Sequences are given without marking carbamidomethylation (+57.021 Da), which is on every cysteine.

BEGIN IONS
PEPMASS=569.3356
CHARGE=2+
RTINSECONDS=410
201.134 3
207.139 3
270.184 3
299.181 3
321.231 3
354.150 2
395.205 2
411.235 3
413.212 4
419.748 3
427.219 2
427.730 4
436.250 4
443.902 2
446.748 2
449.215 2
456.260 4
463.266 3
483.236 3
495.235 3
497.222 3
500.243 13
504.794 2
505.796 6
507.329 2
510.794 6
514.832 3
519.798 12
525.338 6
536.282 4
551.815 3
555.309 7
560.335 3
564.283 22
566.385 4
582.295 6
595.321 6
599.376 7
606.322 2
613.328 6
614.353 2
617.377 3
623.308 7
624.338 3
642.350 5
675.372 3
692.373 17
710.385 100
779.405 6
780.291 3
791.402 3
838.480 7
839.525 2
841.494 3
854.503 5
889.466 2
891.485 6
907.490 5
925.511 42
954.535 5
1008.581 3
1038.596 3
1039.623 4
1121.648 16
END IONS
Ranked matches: {"VISKPISEHK": "99%"}
Modified residues: none | Calculated monoisotopic mass: 1136.6554 Da | Precursor mass error: +1.1 ppm | Share of listed intensity explained: 57% | Backbone bonds with an ion: 8 of 9 | Protein: NAD-dependent malic enzyme, mitochondrial (ME2, P23368) | Species: Homo sapiens | Neutral mass: 1136.657 Da
What each peak is:
m/z 710.385: y6
m/z 925.511: y8
m/z 692.373: y6-H2O
m/z 500.243: y4
m/z 519.798: y9^2+
m/z 838.480: y7
m/z 613.328: y5
m/z 510.794: y9-H2O^2+
m/z 595.321: y5-H2O
m/z 525.338: b5
m/z 907.490: y8-H2O
m/z 854.503: b8
m/z 413.212: y3
m/z 419.748: y7^2+
m/z 560.335: prec-H2O^2+
m/z 463.266: y8^2+
m/z 411.235: y7-NH3^2+
m/z 1038.596: y9
m/z 507.329: b5-H2O
m/z 395.205: y3-H2O
m/z 427.219: int(PISE)

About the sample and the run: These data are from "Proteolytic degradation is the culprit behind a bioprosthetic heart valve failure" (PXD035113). Taxon: Homo sapiens. The proteins were cleaved with trypsin. MS/MS acquired on maXis.